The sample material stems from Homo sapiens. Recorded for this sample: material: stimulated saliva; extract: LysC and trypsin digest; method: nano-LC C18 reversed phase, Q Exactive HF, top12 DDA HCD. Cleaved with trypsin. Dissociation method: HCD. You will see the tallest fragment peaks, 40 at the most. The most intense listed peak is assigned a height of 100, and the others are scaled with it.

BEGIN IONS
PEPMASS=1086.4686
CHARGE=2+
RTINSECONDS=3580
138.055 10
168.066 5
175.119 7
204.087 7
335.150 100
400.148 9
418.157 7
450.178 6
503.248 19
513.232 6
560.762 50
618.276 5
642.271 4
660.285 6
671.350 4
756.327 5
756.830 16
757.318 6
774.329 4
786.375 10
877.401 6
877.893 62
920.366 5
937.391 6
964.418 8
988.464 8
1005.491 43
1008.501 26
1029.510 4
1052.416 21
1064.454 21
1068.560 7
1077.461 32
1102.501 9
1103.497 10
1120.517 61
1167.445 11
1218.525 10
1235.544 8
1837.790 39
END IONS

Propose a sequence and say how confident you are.
TGSGDIENYN(deam)DATQVRDC(cam)R 0.99

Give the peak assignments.
175.119 -> y1; 335.150 -> y2; 400.148 -> b5-H2O; 418.157 -> b5; 450.178 -> y3; 513.232 -> b6-H2O; 560.762 -> y9++; 618.276 -> y10++; 642.271 -> b7-H2O; 660.285 -> b7; 756.830 -> y12++; 774.329 -> b8; 877.893 -> y14++; 920.366 -> b9-NH3; 937.391 -> b9; 988.464 -> y8-NH3; 1005.491 -> y8; 1052.416 -> b10; 1077.461 -> parent-H2O++; 1102.501 -> y9-H2O; 1103.497 -> y9-NH3; 1120.517 -> y9; 1167.445 -> b11; 1218.525 -> y10-NH3; 1235.544 -> y10; 1837.790 -> b17

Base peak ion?
Peak m/z 335.150 -> y2: the last 2 residues (CR), charge 1+.

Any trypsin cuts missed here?
The count is 1, after R16.

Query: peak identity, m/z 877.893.
For m/z 877.893, the assignment is y14++: the last 14 residues (IENYNDATQVRDCR), charge 2+.

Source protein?
Pancreatic alpha-amylase (AMY2A, P04746), residues 158 to 176 (not unique: other genes encoding it, 4).